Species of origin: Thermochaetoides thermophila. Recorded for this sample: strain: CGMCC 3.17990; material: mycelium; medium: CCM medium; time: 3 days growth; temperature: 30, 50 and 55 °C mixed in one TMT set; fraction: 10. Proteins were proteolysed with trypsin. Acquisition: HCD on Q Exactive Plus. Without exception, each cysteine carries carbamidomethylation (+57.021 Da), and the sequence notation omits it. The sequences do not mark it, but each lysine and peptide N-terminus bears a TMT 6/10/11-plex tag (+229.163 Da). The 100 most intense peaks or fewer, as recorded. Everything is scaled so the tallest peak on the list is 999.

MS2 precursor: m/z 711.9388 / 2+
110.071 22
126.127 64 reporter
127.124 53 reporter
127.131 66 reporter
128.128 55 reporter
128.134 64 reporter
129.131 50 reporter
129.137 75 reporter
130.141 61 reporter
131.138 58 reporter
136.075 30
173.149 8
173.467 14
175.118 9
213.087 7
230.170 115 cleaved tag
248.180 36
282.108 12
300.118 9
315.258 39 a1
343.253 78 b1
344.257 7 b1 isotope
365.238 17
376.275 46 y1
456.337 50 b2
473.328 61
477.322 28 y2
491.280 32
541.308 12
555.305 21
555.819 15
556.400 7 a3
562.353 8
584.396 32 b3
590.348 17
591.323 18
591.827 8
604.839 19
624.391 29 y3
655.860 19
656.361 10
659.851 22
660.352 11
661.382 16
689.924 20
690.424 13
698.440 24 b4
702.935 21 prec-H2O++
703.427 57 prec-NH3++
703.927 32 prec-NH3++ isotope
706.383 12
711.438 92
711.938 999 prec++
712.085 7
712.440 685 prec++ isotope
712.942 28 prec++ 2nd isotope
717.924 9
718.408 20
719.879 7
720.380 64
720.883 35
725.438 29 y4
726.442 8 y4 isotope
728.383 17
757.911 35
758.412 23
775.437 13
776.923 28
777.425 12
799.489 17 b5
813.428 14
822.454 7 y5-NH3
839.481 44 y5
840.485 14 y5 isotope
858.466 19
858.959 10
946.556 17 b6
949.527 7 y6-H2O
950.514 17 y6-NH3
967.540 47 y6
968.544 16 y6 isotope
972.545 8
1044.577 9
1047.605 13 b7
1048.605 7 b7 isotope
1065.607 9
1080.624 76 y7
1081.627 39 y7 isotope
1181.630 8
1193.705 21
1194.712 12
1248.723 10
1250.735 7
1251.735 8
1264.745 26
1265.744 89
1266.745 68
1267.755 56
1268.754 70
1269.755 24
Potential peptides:
1) ILQNTFTK (prob. 99%)
Molecular formula: C60[13C]8H113N13[15N]2O17
Calculated monoisotopic mass: 1421.8648 Da
Precursor error: -1.2 ppm
Matched intensity: 71%
From protein: Putative microtubule binding protein (CTHT_0022150, G0S410)
Location: 64-71
Neutral mass: 1421.863 Da
Order not fixed by the main ion series: none